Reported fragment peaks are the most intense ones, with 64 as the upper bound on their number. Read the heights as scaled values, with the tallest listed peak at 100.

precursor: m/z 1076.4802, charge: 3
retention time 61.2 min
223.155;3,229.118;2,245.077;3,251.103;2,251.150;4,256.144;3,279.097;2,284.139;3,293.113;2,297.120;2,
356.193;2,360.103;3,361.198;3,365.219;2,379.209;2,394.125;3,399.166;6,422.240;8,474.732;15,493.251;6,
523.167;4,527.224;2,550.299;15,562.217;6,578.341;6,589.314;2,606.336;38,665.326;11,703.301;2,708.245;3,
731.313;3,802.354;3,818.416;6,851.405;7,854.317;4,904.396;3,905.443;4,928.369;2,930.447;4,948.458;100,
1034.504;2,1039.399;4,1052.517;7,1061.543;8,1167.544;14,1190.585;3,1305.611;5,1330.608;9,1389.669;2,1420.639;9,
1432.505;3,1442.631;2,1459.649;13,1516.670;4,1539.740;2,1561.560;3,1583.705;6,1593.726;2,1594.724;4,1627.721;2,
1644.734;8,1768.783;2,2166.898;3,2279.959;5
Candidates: {"HIQNLPDSFDYEGQYDDEIPWDGAGFAK": "almost certain"}
Modified residues: none | Molecular formula: C146H199N35O49 | Theoretical neutral mass: 3226.4156 Da | Error: +1.0 ppm | Bond coverage: 22 of 27 | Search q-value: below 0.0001 | Protein match: Helix-turn-helix transcriptional regulator (GPY51_20120, A0A6L9JP11) | Location: 42-69 | Species: Photorhabdus laumondii | Observed mass: 3226.419 Da
Fragment assignments: 365.219 -> y3, 422.240 -> y4, 550.299 -> y6, 665.326 -> y7, 851.405 -> y8, 948.458 -> y9, 474.732 -> y9++, 1061.543 -> y10, 1190.585 -> y11, 1305.611 -> y12, 1420.639 -> y13, 1583.705 -> y14, 1768.783 -> y16, 251.150 -> b2, 379.209 -> b3, 493.251 -> b4, 606.336 -> b5, 818.416 -> b7, 905.443 -> b8, 1052.517 -> b9, 1167.544 -> b10, 1330.608 -> b11, 1459.649 -> b12, 1516.670 -> b13, 1644.734 -> b14, 904.396 -> b15++, 2166.898 -> b18, 2279.959 -> b19, 930.447 -> y9-H2O, 361.198 -> b3-H2O, 589.314 -> b5-NH3, 1034.504 -> b9-H2O, 1442.631 -> b12-NH3, 223.155 -> a2, 578.341 -> a5, 245.077 -> int(DE), 251.103 -> int(DY-CO), 256.144 -> int(PW-CO), 279.097 -> int(DY), 284.139 -> int(PW), 293.113 -> int(YE), 356.193 -> int(IQN), 360.103 -> int(DDE), 394.125 -> int(YDD), 399.166 -> int(PWD), 523.167 -> int(YDDE), 527.224 -> int(PWDGA), 562.217 -> int(PDSFD)

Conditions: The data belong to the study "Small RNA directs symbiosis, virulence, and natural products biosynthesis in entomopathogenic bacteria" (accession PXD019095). In terms of species, the sample is from Photorhabdus laumondii. enzyme=trypsin. Instrument: Q Exactive.